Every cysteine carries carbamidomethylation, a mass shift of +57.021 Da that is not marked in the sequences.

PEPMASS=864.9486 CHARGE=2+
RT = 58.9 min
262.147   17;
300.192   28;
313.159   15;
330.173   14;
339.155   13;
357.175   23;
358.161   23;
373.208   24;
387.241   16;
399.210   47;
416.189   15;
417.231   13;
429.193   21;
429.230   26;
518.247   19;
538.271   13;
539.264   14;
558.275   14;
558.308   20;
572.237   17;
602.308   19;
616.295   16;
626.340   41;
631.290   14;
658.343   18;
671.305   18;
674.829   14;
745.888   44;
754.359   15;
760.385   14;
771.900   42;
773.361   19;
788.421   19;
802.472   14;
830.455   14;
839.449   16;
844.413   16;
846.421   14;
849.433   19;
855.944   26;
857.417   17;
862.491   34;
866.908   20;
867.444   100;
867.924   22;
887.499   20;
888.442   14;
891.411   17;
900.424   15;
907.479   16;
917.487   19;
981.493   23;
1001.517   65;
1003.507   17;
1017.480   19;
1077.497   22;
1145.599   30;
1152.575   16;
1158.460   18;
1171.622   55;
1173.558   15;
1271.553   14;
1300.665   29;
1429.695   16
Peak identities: 262.15 -> y2 | 300.19 -> b3 | 399.21 -> y3 | 429.23 -> b4 | 558.28 -> b5 | 626.34 -> y5 | 771.90 -> y13++ | 855.94 -> precursor-H2O++ | 1001.52 -> y8 | 1171.62 -> y10 | 1300.67 -> y11 | 1429.70 -> y12
Interpretation: SVLEEGIDLFNLHSR
Est. probability: 99%
Mods: none
Chemical formula: C76H121N21O25
Bonds covered: 8 of 14
Measured neutral mass: 1727.883 Da
Order taken from the database: S1-V2, G6-I7, D8-F10, N11-L12, S14-R15

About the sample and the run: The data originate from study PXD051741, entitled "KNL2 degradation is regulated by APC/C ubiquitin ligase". The sample is from Arabidopsis thaliana. Experimental condition: extract: IgG bead affinity purification, in-gel tryptic digest. The sample was digested using trypsin. Instrument = maXis.